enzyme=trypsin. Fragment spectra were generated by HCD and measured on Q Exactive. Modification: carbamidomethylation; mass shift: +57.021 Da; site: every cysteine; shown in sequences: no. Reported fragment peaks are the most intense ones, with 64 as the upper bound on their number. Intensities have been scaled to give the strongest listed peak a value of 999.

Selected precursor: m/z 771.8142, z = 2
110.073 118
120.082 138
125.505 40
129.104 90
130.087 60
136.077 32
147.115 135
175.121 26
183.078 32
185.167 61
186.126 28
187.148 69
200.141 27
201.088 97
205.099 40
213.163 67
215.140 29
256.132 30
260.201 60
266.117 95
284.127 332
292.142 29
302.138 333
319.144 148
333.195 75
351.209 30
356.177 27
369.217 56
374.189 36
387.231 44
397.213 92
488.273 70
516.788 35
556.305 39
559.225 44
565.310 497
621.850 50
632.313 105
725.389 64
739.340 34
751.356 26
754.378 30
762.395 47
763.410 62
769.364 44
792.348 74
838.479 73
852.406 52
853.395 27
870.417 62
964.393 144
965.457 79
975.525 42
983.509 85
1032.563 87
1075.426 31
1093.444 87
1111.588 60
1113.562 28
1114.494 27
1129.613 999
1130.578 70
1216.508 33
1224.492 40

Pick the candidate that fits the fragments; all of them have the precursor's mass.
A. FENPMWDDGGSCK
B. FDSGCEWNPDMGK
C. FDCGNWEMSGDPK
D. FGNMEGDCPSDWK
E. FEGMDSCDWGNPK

FGNMEGDCPSDWK, listed as D. Matched b and y ion counts: 1 for A, 1 for B, 1 for C, 8 for D and 1 for E.

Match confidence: 99%
Annotated peaks:
y1: 147.115
y2: 333.195
y5: 632.313
y6: 792.348
y8: 964.393
y9: 1093.444
y10: 1224.492
b2: 205.099
b3: 319.144
y1-H2O: 129.104
y1-NH3: 130.087
y9-H2O: 1075.426
immonium F: 120.082